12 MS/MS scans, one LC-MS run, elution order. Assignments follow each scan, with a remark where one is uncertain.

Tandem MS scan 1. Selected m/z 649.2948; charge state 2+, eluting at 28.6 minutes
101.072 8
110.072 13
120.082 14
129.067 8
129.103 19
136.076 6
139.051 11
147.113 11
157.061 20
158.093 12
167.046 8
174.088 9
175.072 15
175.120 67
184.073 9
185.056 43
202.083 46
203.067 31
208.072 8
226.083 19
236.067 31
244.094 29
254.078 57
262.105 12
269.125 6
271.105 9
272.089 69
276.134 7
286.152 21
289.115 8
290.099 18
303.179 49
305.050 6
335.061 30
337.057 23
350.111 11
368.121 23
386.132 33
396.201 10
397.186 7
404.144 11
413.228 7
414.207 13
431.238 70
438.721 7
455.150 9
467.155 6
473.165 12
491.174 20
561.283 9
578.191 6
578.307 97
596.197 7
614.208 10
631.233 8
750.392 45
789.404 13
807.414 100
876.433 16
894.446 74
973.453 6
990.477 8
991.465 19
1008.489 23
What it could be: {"(+27.99)-SSSNSGTAFQQR": "90%"}
Assigned peaks: 101.072 imm(Q), 120.082 imm(F), 158.093 y1-NH3, 174.088 int. SN-CO, 175.072 a2, 175.120 y1, 184.073 int. SN-H2O, 185.056 b2-H2O, 202.083 int. SN, 203.067 b2, 262.105 a3, 271.105 int. SSN-H2O, 272.089 b3-H2O, 276.134 int. FQ, 286.152 y2-NH3, 289.115 int. SSN, 290.099 b3, 303.179 y2, 386.132 b4-H2O, 404.144 b4, 413.228 y3-H2O, 414.207 y3-NH3, 431.238 y3, 438.721 y8-H2O++, 473.165 b5-H2O, 491.174 b5, 561.283 y4-NH3, 578.307 y4, 631.233 b7-H2O, 750.392 y6, 789.404 y7-H2O, 807.414 y7, 876.433 y8-H2O, 894.446 y8, 990.477 y9-H2O, 991.465 y9-NH3, 1008.489 y9

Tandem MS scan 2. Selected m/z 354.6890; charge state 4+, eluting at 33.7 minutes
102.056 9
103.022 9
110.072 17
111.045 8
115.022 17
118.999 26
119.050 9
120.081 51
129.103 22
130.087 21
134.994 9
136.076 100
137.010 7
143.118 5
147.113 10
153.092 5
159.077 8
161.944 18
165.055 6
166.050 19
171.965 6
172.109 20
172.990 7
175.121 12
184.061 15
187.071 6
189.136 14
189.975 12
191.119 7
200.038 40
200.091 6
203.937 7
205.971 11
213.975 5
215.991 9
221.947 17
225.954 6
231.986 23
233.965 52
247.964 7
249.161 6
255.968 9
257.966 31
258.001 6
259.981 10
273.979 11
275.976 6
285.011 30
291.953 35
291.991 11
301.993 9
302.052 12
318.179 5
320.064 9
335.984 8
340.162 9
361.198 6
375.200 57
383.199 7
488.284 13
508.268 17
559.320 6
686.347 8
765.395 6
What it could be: {"IKHDAEAYLGER(+14.02)": "25%", "IKHDAEAYLGE(+14.02)R": "15%"}
Assigned peaks, assuming the first: 102.056 imm(E), 110.072 imm(H), 136.076 imm(Y), 172.109 y1-NH3, 189.136 y1, 318.179 y2, 375.200 y3, 383.199 b7++, 488.284 y4, 765.395 b7

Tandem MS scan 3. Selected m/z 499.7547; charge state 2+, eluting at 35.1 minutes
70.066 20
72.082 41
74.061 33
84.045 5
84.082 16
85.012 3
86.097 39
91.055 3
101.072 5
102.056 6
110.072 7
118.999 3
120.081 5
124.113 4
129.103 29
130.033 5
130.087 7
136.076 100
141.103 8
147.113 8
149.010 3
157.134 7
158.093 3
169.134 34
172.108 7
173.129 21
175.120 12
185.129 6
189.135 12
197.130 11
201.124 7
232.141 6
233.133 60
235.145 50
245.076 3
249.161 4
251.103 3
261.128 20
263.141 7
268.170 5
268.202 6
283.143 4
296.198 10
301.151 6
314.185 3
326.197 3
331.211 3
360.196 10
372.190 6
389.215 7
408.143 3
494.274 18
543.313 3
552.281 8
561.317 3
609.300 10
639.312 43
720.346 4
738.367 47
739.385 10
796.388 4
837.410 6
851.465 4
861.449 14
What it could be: {"M(+15.99)LVSYAE(+14.02)R": "70%", "M(+15.99)LVSYAER(+14.02)": "20%"}
Assigned peaks, assuming the first: 72.082 imm(V), 86.097 imm(L/I), 136.076 imm(Y), 158.093 y1-NH3, 175.120 y1, 197.130 b2-CH4SO, 233.133 a2, 251.103 int. SY, 261.128 b2, 296.198 b3-CH4SO, 301.151 y2-NH3, 360.196 b3, 372.190 y3-NH3, 389.215 y3, 552.281 y4, 639.312 y5, 851.465 y7

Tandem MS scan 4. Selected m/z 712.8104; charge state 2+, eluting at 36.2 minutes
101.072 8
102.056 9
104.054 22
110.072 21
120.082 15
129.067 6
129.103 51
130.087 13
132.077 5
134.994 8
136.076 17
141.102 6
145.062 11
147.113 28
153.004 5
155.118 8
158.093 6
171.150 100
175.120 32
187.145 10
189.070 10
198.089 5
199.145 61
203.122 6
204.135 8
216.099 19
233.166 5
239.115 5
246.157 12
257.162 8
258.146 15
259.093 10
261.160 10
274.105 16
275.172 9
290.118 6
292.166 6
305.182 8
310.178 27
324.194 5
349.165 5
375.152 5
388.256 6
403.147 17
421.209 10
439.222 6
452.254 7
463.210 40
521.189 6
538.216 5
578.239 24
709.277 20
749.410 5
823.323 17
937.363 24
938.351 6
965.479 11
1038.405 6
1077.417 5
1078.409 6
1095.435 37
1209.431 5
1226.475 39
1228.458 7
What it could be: {"VVMGTNNMDNCAR": "99%"}
Assigned peaks: 104.054 imm(M), 158.093 y1-NH3, 171.150 a2, 175.120 y1, 189.070 int. MG, 198.089 int. TN-H2O, 199.145 b2, 216.099 int. TN, 246.157 y2, 290.118 int. MGT, 349.165 y3, 463.210 y4, 578.239 y5, 709.277 y6, 823.323 y7, 937.363 y8, 1038.405 y9, 1077.417 y10-H2O, 1078.409 y10-NH3, 1095.435 y10, 1226.475 y11

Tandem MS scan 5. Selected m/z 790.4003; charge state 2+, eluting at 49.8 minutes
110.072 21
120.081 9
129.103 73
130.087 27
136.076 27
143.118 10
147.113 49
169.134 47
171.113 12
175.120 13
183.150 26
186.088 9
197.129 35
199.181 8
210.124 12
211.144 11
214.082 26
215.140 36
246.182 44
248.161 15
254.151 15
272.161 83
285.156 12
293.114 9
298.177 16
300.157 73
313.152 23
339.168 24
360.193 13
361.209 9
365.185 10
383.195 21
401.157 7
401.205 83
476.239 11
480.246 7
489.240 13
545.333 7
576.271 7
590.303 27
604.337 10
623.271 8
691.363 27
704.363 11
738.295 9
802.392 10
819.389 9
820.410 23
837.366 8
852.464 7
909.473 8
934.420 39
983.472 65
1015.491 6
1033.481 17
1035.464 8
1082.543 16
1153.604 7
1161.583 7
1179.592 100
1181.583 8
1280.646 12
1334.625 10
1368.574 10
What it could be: {"(+27.99)-TGITPVYESKDDVK": "85%"}
Assigned peaks: 129.103 y1-H2O, 130.087 y1-NH3, 136.076 imm(Y), 143.118 int. GI-CO, 147.113 y1, 169.134 int. PV-CO, 171.113 int. GI, 197.129 int. PV, 215.140 int. IT, 246.182 y2, 272.161 a3, 293.114 int. YE, 298.177 int. TPV, 300.157 b3, 360.193 int. PVY, 361.209 y3, 383.195 b4-H2O, 401.205 b4, 476.239 y4, 480.246 b5-H2O, 489.240 int. PVYE, 576.271 int. PVYES, 590.303 y10++, 604.337 y5, 691.363 y6, 704.363 int. PVYESK, 802.392 y7-H2O, 820.410 y7, 983.472 y8, 1082.543 y9, 1161.583 y10-H2O, 1179.592 y10, 1280.646 y11, 1334.625 b12

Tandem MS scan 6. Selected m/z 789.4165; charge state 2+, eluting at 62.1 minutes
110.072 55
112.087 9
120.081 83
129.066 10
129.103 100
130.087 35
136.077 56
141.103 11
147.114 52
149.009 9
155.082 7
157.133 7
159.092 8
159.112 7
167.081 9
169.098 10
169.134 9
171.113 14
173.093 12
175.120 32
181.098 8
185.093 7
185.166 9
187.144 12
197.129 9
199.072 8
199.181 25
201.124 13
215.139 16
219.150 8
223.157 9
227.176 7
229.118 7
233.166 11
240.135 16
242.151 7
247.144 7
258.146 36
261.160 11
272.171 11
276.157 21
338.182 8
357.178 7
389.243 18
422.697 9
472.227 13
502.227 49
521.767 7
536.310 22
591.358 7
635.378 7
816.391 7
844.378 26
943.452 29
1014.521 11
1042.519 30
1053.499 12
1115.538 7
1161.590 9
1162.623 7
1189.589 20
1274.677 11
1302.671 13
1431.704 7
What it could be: {"ERTN(+0.98)ENVVVFLEK": "95%"}
Assigned peaks: 112.087 imm(R-NH3), 120.081 imm(F), 129.103 y1-H2O, 130.087 y1-NH3, 147.114 y1, 219.150 int. VF-CO, 233.166 int. FL-CO, 247.144 int. VF, 258.146 y2-H2O, 261.160 int. FL, 276.157 y2, 389.243 y3, 422.697 b7++, 472.227 b8++, 502.227 b4, 521.767 b9++, 536.310 y4, 635.378 y5, 816.391 a7, 844.378 b7, 943.452 b8, 1014.521 a9, 1042.519 b9, 1161.590 a10, 1189.589 b10, 1274.677 y11-H2O, 1302.671 b11, 1431.704 b12

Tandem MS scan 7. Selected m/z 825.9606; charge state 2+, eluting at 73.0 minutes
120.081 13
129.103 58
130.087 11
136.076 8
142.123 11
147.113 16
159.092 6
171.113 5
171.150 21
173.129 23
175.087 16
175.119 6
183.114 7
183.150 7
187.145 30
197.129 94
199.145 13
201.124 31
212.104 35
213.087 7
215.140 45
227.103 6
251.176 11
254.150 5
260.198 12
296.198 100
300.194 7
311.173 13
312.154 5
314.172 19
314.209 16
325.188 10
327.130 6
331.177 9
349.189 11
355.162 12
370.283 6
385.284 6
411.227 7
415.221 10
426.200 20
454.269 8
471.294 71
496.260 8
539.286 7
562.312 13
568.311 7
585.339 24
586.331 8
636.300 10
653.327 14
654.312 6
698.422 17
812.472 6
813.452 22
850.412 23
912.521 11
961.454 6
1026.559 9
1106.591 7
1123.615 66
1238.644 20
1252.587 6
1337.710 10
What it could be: {"ITVVDPNVN(+0.98)LNPNLK": "98%"}
Assigned peaks: 129.103 y1-H2O, 130.087 y1-NH3, 147.113 y1, 171.150 int. VV-CO, 173.129 int. TV-CO, 183.114 int. TV-H2O, 187.145 a2, 197.129 b2-H2O, 199.145 int. VV, 201.124 int. TV, 212.104 int. PN, 213.087 int. DP, 215.140 b2, 260.198 y2, 296.198 b3-H2O, 300.194 int. TVV, 311.173 int. PNV, 314.172 int. VVD, 314.209 b3, 325.188 int. LNP, 327.130 int. DPN, 411.227 int. VVDP, 415.221 int. TVVD, 426.200 int. VDPN, 454.269 y4-NH3, 471.294 y4, 539.286 int. PNVN(+0.98)L, 562.312 y10++, 568.311 y5-NH3, 585.339 y5, 653.327 int. PNVN(+0.98)LN, 698.422 y6, 813.452 y7, 912.521 y8, 1026.559 y9, 1106.591 y10-NH3, 1123.615 y10, 1238.644 y11, 1337.710 y12

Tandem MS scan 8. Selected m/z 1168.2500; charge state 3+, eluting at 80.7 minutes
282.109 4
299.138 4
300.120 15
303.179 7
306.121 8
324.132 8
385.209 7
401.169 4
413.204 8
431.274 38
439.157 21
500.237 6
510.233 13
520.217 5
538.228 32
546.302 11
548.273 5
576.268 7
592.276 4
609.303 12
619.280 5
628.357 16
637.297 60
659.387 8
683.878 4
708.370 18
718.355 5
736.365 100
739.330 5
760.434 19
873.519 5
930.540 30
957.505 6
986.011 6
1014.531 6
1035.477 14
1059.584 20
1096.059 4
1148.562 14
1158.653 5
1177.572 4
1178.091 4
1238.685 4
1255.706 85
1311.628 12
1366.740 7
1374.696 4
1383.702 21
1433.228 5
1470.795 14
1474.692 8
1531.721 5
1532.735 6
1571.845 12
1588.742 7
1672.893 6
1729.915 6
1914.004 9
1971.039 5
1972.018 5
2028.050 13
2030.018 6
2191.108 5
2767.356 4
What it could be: {"HGEDVVVPSDIYYGGPSGTTSQPVEGLTLDKQR via the M+1 peak": "99%"}
Assigned peaks: 282.109 int. PSD-H2O, 299.138 int. GGPS, 300.120 int. PSD, 303.179 y2, 306.121 b3-H2O, 324.132 b3, 401.169 int. GEDV, 413.204 int. PSDI, 431.274 y3, 439.157 b4, 510.233 a5, 520.217 b5-H2O, 538.228 b5, 546.302 y4, 576.268 int. PSDIY, 609.303 a6, 619.280 b6-H2O, 628.357 y11++, 637.297 b6, 659.387 y5, 683.878 y12-NH3++, 708.370 a7, 718.355 b7-H2O, 736.365 b7, 739.330 int. PSDIYY, 760.434 y6, 873.519 y7, 930.540 y8, 957.505 y18++, 986.011 y19++, 1014.531 y20++, 1035.477 b10, 1059.584 y9, 1096.059 y21++, 1148.562 b11, 1158.653 y10, 1238.685 y11-NH3, 1255.706 y11, 1311.628 b12, 1366.740 y12-NH3, 1433.228 y27++, 1470.795 y13, 1474.692 b13, 1531.721 b14, 1532.735 b14 isotope, 1571.845 y14, 1588.742 b15, 1672.893 y15, 1729.915 y16, 1914.004 y18, 1971.039 y19, 2028.050 y20, 2191.108 y21

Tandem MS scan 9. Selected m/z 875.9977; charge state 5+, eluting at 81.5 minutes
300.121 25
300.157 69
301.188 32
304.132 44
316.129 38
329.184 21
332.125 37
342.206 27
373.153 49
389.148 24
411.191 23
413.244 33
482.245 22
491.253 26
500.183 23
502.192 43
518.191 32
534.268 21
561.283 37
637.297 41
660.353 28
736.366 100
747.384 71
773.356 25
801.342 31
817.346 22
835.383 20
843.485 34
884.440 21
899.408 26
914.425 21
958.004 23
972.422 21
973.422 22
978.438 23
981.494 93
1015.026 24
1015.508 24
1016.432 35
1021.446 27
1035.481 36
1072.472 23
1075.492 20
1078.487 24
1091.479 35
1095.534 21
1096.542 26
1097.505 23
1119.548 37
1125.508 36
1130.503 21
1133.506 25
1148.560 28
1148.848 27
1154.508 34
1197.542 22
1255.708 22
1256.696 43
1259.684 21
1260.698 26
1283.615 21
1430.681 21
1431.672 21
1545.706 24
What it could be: {"ADWEADLLATGGIEEC(+57.02)PARYPNM(+15.99)HDDFSTNPHSVNYHK via the M+2 peak": "80%"}
Assigned peaks: 300.157 int. ADL, 329.184 int. TGGI, 342.206 int. DLL, 373.153 b3, 413.244 int. ADLL, 482.245 y8-H2O++, 491.253 y8++, 502.192 b4, 561.283 y4, 660.353 y5, 747.384 y6, 773.356 y13++, 801.342 b7, 884.440 y7, 899.408 y15++, 914.425 b8, 981.494 y8, 1021.446 y17-NH3++, 1078.487 y18++, 1095.534 y9, 1096.542 y9 isotope, 1125.508 b11-H2O, 1130.503 y29+++, 1283.615 y11, 1430.681 y12, 1545.706 y13

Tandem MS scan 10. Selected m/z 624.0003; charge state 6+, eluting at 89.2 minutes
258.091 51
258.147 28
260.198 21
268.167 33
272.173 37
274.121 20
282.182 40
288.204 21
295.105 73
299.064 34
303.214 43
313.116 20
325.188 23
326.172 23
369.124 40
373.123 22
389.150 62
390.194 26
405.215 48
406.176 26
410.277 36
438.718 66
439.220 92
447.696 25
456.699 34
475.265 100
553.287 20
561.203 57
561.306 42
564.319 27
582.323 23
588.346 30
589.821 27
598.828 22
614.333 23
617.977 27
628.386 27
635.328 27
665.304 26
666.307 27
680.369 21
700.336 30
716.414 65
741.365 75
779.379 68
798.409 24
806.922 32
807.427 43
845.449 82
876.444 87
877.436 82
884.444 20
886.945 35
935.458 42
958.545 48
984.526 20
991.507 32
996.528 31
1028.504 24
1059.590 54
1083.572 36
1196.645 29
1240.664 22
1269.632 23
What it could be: {"EKPVAGPYDAIVKPIAFAPC(+57.02)TSDIHTIEGAIGDRK via the M+2 peak": "90%"}
Assigned peaks: 258.147 b2, 268.167 int. PVA, 282.182 int. PIA, 303.214 y2, 325.188 int. PVAG, 410.277 int. KPIA, 475.265 y4, 561.203 int. PC(+57.02)TSD, 564.319 b6-H2O, 582.323 b6, 588.346 y5, 589.821 y11-H2O++, 598.828 y11++, 716.414 y7, 798.409 y15-NH3++, 806.922 y15++, 807.427 y15++ isotope, 845.449 y8, 886.945 y16++, 935.458 y17++, 958.545 y9, 1028.504 b10, 1059.590 y10, 1196.645 y11, 1240.664 b12

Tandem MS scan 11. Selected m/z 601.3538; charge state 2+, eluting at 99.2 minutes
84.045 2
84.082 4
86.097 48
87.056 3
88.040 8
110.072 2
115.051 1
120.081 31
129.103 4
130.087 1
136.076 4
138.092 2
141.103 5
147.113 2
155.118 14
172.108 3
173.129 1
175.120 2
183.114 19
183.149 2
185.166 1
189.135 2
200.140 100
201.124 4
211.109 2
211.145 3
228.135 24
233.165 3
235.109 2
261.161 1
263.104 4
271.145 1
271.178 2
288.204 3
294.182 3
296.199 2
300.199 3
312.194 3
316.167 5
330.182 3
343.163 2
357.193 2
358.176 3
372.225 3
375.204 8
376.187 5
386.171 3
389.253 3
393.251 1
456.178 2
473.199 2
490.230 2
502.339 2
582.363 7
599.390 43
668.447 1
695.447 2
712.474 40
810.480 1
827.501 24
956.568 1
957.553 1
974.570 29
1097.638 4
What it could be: {"NLFDLPLTVR(+14.02)": "90%"}
Assigned peaks: 86.097 imm(L/I), 87.056 a1, 88.040 imm(D), 120.081 imm(F), 172.108 y1-NH3, 173.129 int. TV-CO, 183.114 int. TV-H2O, 183.149 int. LP-CO, 189.135 y1, 200.140 a2, 201.124 int. TV, 211.109 b2-NH3, 211.145 int. LP, 228.135 b2, 233.165 int. LF-CO, 235.109 int. FD-CO, 261.161 int. LF, 263.104 int. FD, 271.178 y2-NH3, 288.204 y2, 294.182 int. PLT-H2O, 300.199 y5++, 312.194 int. PLT, 357.193 b3-H2O, 358.176 b3-NH3, 372.225 y3-NH3, 375.204 b3, 376.187 int. LFD, 389.253 y3, 490.230 b4, 502.339 y4, 582.363 y5-NH3, 599.390 y5, 695.447 y6-NH3, 712.474 y6, 810.480 y7-NH3, 827.501 y7, 956.568 y8-H2O, 974.570 y8

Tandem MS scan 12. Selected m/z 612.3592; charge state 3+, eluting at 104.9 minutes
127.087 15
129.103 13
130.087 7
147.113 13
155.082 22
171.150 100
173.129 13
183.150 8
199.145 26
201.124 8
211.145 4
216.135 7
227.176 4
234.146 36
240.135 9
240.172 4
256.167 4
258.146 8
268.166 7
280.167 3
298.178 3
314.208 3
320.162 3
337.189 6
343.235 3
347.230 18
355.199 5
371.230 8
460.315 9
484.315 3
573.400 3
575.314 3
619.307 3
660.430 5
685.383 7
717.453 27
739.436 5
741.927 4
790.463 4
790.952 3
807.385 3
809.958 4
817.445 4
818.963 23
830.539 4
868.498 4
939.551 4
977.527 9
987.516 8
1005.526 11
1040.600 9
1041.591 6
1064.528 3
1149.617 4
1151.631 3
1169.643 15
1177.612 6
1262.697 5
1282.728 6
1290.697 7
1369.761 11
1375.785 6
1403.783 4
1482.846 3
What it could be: {"VVGPLSIETSIGSLLLSK + a sodium ion in place of a proton (+21.982 Da) (site open)": "90%"}
Assigned peaks: 127.087 int. GP-CO, 129.103 y1-H2O, 130.087 y1-NH3, 147.113 y1, 155.082 int. GP, 171.150 a2, 173.129 int. LS-CO, 183.150 int. PL-CO, 199.145 b2, 201.124 int. LS, 211.145 int. PL, 216.135 y2-H2O, 227.176 int. LL, 234.146 y2, 240.135 int. SIG-H2O, 256.167 b3, 258.146 int. SIG, 268.166 int. GPL, 280.167 int. PLS-H2O, 298.178 int. PLS, 314.208 int. LSI, 347.230 y3, 355.199 int. GPLS, 371.230 int. IGSL, 460.315 y4, 573.400 y5, 660.430 y6, 685.383 y13++, 717.453 y7, 741.927 y14++, 809.958 y16-H2O++, 817.445 b8, 818.963 y16++, 830.539 y8, 868.498 y17++, 977.527 a10, 987.516 b10-H2O, 1005.526 b10, 1151.631 y11-H2O, 1169.643 y11, 1282.728 y12, 1369.761 y13, 1482.846 y14

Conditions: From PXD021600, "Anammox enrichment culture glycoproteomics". Species listed for the study: Candidatus Kuenenia stuttgartensis and Candidatus Brocadia sapporoensis. The study characterises the surface-layer protein glycosylation of anammox bacteria, mainly Ca. Kuenenia stuttgartiensis, using a new untargeted glycoproteomics approach that bins glycan masses from high-resolution shotgun proteomics data. Enrichment culture biomass and a gel-isolated putative surface-layer protein of Ca. Brocadia sapporoensis were analysed. Protease used: trypsin. Acquired on Q Exactive with HCD.